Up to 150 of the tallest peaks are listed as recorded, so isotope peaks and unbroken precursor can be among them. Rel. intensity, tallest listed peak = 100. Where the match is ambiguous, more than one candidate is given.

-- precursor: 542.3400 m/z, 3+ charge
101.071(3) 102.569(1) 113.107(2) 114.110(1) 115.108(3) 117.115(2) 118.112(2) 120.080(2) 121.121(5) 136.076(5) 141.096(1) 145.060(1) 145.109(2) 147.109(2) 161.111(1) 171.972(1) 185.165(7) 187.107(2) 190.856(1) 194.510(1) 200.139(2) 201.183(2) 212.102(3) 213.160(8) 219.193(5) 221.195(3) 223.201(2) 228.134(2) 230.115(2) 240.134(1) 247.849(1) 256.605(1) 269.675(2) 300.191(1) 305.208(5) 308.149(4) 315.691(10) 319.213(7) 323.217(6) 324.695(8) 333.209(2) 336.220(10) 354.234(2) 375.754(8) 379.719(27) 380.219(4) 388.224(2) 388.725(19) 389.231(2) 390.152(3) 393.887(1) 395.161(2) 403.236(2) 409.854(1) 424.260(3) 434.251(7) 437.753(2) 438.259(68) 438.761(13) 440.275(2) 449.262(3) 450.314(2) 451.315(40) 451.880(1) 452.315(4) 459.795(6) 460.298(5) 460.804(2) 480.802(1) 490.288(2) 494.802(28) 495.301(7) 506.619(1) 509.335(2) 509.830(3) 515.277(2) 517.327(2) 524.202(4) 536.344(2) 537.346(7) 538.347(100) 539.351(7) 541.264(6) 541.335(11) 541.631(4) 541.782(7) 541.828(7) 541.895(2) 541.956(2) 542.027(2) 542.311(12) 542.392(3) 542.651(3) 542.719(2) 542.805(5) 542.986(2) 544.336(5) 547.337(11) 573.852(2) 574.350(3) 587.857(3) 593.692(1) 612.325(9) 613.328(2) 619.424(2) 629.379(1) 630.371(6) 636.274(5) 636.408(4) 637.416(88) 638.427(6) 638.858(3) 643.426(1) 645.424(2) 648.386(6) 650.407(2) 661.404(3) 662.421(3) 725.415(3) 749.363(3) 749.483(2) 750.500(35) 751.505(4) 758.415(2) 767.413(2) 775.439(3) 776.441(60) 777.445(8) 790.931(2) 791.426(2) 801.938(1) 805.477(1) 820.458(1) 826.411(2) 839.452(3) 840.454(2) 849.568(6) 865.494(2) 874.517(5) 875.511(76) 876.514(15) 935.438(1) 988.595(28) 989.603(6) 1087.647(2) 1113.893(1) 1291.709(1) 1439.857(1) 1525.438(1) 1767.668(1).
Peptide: [iTRAQ8plex]-EITQVIVSK[iTRAQ8plex]
Estimated probability: 99%
Elemental formula: C59[13C]14H129N17[15N]2O21 | Calculated monoisotopic mass: 1624.0021 Da | Intensity explained: 54% | Backbone bonds with an ion: 8 of 8 | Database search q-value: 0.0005 | Protein's organism: Phaeodactylum tricornutum | Precursor neutral mass: 1623.998 Da | Residues whose order the peaks leave open: none
Fragment annotation: [(451.315, "y1+"), (538.347, "y2+"), (269.675, "y2++"), (637.416, "y3+"), (319.213, "y3++"), (750.500, "y4+"), (375.754, "y4++"), (849.568, "y5+"), (434.251, "b1+"), (547.337, "b2+"), (648.386, "b3+"), (776.441, "b4+"), (875.511, "b5+"), (988.595, "b6+"), (480.802, "y6-NH3++"), (630.371, "b3-H2O+"), (185.165, "VI-CO internal"), (187.107, "VS internal"), (200.139, "QV-CO internal"), (213.160, "VI internal"), (228.134, "QV internal"), (300.191, "IVS internal"), (101.071, "Imm-Q"), (113.107, "reporter"), (114.110, "reporter"), (115.108, "reporter"), (117.115, "reporter"), (118.112, "reporter"), (121.121, "reporter"), (452.315, "y1+ isotope"), (539.351, "y2+ isotope"), (751.505, "y4+ isotope"), (777.445, "b4+ isotope"), (876.514, "b5+ isotope"), (989.603, "b6+ isotope")]

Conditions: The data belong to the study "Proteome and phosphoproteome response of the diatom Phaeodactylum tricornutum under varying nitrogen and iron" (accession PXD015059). The sample was taken from Phaeodactylum tricornutum. Experimental condition: material: cells. Proteins were proteolysed with trypsin. Acquired on LTQ Orbitrap Velos.